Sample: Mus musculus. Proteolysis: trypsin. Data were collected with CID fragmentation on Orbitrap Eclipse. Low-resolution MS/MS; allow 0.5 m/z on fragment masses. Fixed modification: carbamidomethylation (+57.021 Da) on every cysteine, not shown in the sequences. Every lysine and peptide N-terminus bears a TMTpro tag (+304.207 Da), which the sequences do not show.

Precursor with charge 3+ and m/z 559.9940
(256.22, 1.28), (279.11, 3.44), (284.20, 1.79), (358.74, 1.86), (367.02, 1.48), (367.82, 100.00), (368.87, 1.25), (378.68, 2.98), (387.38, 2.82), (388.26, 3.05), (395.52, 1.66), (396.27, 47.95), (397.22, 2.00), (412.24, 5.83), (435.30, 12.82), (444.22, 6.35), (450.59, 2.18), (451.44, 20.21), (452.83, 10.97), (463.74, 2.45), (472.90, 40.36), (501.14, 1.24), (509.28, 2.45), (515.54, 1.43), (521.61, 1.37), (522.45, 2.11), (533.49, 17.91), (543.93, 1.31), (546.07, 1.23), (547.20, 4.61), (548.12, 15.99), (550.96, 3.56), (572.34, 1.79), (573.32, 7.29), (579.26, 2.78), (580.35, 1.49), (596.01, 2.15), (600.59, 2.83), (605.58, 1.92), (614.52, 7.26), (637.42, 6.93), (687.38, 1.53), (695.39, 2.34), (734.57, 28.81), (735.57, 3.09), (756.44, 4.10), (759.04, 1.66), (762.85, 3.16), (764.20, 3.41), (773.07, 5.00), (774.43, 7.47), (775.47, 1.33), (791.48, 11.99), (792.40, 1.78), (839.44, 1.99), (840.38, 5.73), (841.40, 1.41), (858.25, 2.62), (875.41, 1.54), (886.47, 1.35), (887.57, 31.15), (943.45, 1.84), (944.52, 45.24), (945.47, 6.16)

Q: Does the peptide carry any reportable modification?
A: No modification to report.

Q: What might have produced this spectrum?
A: PMPGSLGPWK
Match probability: 0.99

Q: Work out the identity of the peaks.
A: 367.82 (y3++); 396.27 (y4++); 435.30 (b6-H2O++); 451.44 (y1+); 452.83 (y5++); 472.90 (b7++); 533.49 (b2+); 573.32 (y8++); 614.52 (b9++); 637.42 (y2+); 734.57 (y3+); 735.57 (y3+ M+1); 756.44 (b5-H2O+); 774.43 (b5+); 775.47 (b5+ M+1); 791.48 (y4+); 792.40 (y4+ M+1); 887.57 (b6+); 944.52 (b7+); 945.47 (b7+ M+1)